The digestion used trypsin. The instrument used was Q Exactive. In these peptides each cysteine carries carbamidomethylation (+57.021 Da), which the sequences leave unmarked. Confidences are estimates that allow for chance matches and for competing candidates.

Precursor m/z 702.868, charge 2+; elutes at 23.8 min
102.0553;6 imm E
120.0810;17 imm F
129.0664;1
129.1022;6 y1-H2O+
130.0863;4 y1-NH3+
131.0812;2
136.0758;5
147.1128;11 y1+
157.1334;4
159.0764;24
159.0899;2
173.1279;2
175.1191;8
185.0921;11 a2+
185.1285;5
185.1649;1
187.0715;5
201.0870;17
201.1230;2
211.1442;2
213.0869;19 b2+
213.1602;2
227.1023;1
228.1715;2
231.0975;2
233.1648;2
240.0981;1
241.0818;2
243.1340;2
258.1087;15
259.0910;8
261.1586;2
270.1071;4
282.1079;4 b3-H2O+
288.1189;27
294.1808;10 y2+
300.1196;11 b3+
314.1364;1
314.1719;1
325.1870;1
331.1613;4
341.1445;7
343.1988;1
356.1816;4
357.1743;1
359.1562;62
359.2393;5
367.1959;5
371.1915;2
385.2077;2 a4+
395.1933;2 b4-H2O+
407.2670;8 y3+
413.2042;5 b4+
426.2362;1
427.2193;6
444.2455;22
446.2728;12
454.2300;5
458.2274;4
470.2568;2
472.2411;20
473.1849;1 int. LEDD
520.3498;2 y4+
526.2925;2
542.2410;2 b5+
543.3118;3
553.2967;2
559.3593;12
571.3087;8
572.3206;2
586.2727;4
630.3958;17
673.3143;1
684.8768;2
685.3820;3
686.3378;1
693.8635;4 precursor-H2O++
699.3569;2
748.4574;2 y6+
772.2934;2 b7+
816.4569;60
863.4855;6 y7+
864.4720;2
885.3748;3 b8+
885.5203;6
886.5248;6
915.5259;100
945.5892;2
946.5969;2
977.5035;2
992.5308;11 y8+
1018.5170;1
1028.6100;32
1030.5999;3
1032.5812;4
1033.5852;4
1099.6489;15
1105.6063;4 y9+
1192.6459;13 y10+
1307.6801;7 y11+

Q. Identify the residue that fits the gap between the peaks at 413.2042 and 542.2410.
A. The observed gap, 129.0368, agrees with the residue mass of glutamate (E), 129.0426.

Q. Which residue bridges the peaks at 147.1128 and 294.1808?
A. gap=147.0680; residue=phenylalanine (F); residue mass=147.0684

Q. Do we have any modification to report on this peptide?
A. None.

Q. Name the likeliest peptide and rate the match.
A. PDSLEDDLILFK
Match confidence: 0.99